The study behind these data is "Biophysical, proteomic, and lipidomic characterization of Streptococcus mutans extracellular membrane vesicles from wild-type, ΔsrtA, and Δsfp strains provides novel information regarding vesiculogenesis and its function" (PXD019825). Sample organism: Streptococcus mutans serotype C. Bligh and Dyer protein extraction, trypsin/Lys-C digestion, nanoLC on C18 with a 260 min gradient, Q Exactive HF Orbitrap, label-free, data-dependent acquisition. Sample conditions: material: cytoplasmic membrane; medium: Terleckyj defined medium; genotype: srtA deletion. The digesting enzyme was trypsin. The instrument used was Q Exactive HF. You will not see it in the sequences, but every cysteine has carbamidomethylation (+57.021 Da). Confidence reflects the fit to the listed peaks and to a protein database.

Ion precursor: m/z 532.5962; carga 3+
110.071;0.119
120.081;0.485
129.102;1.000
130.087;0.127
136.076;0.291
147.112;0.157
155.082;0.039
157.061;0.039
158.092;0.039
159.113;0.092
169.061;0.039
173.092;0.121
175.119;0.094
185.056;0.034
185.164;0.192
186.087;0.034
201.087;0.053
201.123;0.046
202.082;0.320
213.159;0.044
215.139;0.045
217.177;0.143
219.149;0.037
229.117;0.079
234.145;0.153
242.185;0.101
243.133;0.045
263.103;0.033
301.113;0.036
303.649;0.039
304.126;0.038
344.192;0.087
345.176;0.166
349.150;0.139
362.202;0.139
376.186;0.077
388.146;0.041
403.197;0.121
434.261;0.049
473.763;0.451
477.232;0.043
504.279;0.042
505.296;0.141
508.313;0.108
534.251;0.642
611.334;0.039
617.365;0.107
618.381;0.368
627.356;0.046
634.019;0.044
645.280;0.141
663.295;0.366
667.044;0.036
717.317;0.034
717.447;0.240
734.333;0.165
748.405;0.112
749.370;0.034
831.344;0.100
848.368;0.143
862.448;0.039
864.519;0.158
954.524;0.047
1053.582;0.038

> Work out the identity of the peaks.
120.081 imm F; 129.102 y1-H2O; 130.087 y1-NH3; 147.112 y1; 173.092 y3-NH3++; 234.145 y2; 242.185 b2; 301.113 internal GDQ; 344.192 y3-H2O; 345.176 y3-NH3; 362.202 y3; 376.186 internal IDF; 388.146 internal GDQS; 477.232 y4; 504.279 internal KIDF; 534.251 y5; 617.365 b5; 645.280 y6-H2O; 663.295 y6; 717.317 y7-NH3; 734.333 y7; 748.405 b6; 831.344 y8-NH3; 848.368 y8; 862.448 b7

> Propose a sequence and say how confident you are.
IKIDFMNAEGDQSK, probability 99%

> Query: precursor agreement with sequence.
The deviation from the calculated m/z of 532.5960 is +0.4 ppm.